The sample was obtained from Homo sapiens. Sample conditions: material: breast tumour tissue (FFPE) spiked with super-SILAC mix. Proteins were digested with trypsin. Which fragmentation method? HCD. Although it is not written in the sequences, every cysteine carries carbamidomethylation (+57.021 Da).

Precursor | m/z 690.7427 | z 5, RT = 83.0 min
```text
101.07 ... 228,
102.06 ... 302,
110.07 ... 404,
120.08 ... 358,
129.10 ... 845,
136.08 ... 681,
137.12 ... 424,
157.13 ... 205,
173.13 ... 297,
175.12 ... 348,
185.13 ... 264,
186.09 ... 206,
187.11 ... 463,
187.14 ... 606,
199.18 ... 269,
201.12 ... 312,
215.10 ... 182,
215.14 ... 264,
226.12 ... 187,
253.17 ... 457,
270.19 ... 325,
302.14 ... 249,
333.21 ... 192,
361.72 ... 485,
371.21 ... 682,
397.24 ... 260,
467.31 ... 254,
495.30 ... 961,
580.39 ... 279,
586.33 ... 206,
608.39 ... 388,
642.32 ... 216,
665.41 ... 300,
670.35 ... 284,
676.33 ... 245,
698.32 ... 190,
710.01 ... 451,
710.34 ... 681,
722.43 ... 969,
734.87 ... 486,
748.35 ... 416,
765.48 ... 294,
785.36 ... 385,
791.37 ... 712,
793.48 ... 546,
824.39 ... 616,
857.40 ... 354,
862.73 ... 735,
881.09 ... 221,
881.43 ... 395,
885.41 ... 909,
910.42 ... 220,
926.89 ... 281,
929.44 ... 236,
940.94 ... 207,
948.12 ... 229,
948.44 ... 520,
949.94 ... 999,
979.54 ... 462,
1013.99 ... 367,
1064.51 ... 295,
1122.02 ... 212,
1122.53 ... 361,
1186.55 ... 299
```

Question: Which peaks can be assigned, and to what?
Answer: 175.12 = y1 +R; 670.35 = y10 2+; 734.87 = y11 2+ +E; 885.41 = y14 2+ +GED; 949.94 = y15 2+ +E; 1013.99 = y16 2+ +K; 676.33 = y16 3+; 1064.51 = y17 2+ +T; 710.01 = y17 3+; 1122.02 = y18 2+ +D; 748.35 = y18 3+; 1186.55 = y19 2+ +E; 791.37 = y19 3+; 824.39 = y20 3+ +V; 862.73 = y21 3+ +D; 270.19 = b2 +LR; 495.30 = b5 +PGA; 608.39 = b6 +L; 665.41 = b7 +G; 333.21 = b7 2+; 722.43 = b8 +G; 361.72 = b8 2+; 397.24 = b9 2+ +A; 979.54 = b11 +AD; 940.94 = y15-H2O 2+; 253.17 = b2-NH3; 467.31 = a5; 580.39 = a6; 157.13 = internal AL-CO; 185.13 = internal AL; 186.09 = internal GGA; 187.11 = internal DV-CO; 215.10 = internal DV; 226.12 = internal PGA; 101.07 = imm(Q); 102.06 = imm(E); 120.08 = imm(F); 136.08 = imm(Y); 710.34 = y17 3+ isotope; 1122.53 = y18 2+ isotope

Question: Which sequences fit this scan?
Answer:
* LRPGALGGAADVEDTKEGEDEAKRYQEFQNR (confidence 0.99)

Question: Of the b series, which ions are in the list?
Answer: b2, b5, b6, b7, b8, b9 and b11.